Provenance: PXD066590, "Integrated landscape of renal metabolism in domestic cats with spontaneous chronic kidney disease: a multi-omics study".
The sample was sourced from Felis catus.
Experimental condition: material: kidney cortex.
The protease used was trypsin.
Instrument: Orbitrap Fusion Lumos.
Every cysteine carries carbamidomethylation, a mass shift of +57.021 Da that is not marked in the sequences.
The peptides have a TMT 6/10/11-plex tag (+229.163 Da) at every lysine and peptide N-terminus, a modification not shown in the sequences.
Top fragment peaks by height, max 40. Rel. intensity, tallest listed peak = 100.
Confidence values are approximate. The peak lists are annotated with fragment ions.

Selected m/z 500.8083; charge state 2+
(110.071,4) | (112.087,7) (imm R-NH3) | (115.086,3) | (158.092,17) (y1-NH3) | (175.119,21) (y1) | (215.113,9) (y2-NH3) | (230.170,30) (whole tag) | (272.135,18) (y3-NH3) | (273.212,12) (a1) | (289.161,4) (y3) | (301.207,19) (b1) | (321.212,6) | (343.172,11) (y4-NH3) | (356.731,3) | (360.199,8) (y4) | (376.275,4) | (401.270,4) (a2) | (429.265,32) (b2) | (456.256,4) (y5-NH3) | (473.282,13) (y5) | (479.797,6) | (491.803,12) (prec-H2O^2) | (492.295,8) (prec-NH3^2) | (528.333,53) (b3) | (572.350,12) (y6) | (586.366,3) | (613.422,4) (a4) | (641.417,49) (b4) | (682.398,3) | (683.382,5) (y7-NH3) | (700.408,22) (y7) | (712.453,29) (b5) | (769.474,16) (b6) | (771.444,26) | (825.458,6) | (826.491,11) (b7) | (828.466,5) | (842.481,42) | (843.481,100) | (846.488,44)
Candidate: AQVLAGGR
Reliability: very strong
Modifications: only the fixed ones; Share of listed intensity explained: 63%; Cleavages seen: 7 of 7; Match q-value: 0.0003; Neutral mass: 999.602 Da; Residues whose order the peaks leave open: none